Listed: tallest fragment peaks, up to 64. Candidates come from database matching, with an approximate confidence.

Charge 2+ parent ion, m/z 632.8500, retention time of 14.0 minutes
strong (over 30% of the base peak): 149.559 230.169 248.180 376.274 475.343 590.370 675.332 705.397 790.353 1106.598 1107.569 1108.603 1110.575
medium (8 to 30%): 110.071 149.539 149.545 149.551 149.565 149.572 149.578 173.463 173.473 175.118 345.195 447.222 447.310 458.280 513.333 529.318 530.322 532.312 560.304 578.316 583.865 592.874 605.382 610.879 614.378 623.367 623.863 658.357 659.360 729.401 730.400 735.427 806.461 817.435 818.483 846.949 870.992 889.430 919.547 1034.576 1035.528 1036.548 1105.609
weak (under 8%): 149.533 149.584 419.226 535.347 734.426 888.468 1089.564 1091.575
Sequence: (+229.16)-GC(+57.02)IN(+0.98)DVK(+229.16)
Posterior probability: 98%
Formula: C48[13C]8H95N11[15N]2O17S | Monoisotopic mass: 1263.6899 Da | Explained intensity: 35% | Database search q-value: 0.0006 | From protein: Peptidase C14 caspase domain-containing protein (CTHT_0074520, G0SI51) | Position in protein: 135-141 | Neutral mass: 1263.685 Da
Fragment ions: 230.169 intact tag | 675.332 b4 | 590.370 y3 | 475.343 y2 | 376.274 y1 | 790.353 b5 | 705.397 y4 | 447.222 b2 | 560.304 b3 | 532.312 a3 | 889.430 b6 | 818.483 y5 | 419.226 a2

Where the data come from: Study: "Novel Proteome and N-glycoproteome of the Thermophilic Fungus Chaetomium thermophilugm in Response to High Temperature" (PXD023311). Origin (species): Thermochaetoides thermophila. The sample: strain: CGMCC 3.17990; material: mycelium; medium: CCM medium; time: 3 days growth; temperature: 30, 50 and 55 °C mixed in one TMT set; fraction: 9. Proteins were digested with trypsin. Mass spectrometer: Q Exactive Plus. Fragmentation method: HCD.